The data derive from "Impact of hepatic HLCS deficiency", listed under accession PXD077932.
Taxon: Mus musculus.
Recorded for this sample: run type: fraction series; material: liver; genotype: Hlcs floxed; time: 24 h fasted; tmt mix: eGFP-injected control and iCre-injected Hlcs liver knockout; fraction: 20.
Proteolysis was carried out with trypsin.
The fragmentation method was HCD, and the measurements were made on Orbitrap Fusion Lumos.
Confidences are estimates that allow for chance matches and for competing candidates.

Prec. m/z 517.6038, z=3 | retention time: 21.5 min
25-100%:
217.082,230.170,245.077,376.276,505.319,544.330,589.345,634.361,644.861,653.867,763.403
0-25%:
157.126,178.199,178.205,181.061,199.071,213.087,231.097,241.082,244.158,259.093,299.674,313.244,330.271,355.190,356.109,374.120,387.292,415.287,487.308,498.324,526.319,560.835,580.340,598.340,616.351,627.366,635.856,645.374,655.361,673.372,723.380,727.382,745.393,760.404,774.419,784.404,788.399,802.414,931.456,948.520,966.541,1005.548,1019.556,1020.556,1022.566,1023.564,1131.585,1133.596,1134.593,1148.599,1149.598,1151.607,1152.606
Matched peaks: 376.276 y1 +K[TMT6plex]; 505.319 y2 +E; 634.361 y3 +E; 763.403 y4 +E; 560.835 y5^2 +K[TMT6plex]; 589.345 y6^2 +G; 653.867 y7^2 +E; 245.077 b2 +DE; 374.120 b3 +E; 788.399 b5 +GK[TMT6plex]; 487.308 y2-18; 244.158 y2-18^2; 616.351 y3-18; 745.393 y4-18; 580.340 y6-18^2; 644.861 y7-18^2; 356.109 b3-18; 217.082 a2; 760.404 a5; 231.097 EE-28 internal; 241.082 EE-18 internal; 259.093 EE internal; 387.292 GK[TMT6plex]-28 internal; 415.287 GK[TMT6plex] internal; 526.319 EGK[TMT6plex]-18 internal; 544.330 EGK[TMT6plex] internal; 673.372 EEGK[TMT6plex] internal; 230.170 tag ion
Proposed peptides:
1) DEEGK[TMT6plex]EEEK[TMT6plex]: near certain, 99%
Modified residues: a TMT 6/10/11-plex tag on K5 and a TMT 6/10/11-plex tag on K9
Theoretical neutral mass: 1549.7877 Da
Error: +1.2 ppm
Share of listed intensity explained: 77%
Bond coverage: 7 of 8
Order not fixed by the main ion series: D1-E2